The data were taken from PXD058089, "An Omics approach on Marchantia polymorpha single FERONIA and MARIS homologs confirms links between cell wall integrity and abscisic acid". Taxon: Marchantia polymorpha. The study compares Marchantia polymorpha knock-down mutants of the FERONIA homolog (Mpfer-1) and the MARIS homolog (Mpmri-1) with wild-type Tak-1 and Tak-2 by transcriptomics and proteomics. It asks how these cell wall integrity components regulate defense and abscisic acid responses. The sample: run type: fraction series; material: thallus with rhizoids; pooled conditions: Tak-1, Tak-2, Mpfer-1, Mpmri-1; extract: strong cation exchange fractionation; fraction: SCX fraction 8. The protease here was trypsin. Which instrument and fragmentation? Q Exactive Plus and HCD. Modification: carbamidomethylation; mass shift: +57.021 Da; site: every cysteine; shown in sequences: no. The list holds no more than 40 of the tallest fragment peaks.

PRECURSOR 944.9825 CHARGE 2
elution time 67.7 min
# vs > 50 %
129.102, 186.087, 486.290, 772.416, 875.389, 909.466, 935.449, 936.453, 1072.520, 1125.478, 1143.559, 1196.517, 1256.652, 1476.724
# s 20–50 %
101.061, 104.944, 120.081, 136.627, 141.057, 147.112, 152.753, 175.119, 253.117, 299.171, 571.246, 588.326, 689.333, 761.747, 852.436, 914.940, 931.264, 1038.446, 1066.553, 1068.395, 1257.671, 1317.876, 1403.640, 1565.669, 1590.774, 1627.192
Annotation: 147.112 -> y1; 486.290 -> y4; 772.416 -> y7; 909.466 -> y8; 1072.520 -> y9; 1143.559 -> y10; 1256.652 -> y11; 1476.724 -> y13; 1590.774 -> y14; 852.436 -> y15++; 186.087 -> b2; 299.171 -> b3; 1403.640 -> b13; 129.102 -> y1-H2O; 936.453 -> precursor-NH3++
Peptide call: ANLNGYLAYHTGQPLEK (confidence 0.99)
Chemical formula: C85H129N23O26 | Precursor error: +1.3 ppm | Share of listed intensity explained: 50% | From protein: ATP-dependent Clp protease proteolytic subunit (AXG93_1603s1010, A0A176VUW5) | Position in protein: 241-257 | Protein's organism: Marchantia polymorpha | Neutral mass: 1887.950 Da | Order not shown by the fragments: A1-N2, G5-Y6, T11-Q13, P14-E16